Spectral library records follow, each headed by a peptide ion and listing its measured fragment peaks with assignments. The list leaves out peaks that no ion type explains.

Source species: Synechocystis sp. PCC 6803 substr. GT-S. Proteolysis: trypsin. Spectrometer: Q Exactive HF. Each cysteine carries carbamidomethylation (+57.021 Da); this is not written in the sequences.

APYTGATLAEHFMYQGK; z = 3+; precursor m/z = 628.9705
(130.086, 151) y1-NH3,
(136.076, 999) imm. Y,
(141.102, 969) a2,
(147.113, 443) y1,
(169.097, 850) b2,
(186.124, 113) y2-H2O,
(204.134, 416) y2,
(230.114, 169) int TGA,
(314.173, 512) int LAE,
(315.167, 142) y3-NH3,
(332.158, 179) b3,
(332.193, 145) y3,
(362.170, 188) int PYT,
(433.206, 98) b4,
(455.716, 162) y7++,
(495.258, 259) y4,
(555.752, 262) y9++,
(605.289, 164) y16+++,
(623.300, 118) precursor-NH3+++,
(626.297, 314) y5,
(662.821, 136) y11++,
(698.341, 104) y12++,
(726.848, 367) y13++,
(768.865, 204) y14-NH3++,
(773.358, 307) y6,
(777.377, 449) y14++,
(858.903, 204) y15++,
(1039.464, 187) y8,
(1040.470, 231) y8 isotope,
(1110.505, 248) y9,
(1223.583, 182) y10
Confidence in the match: high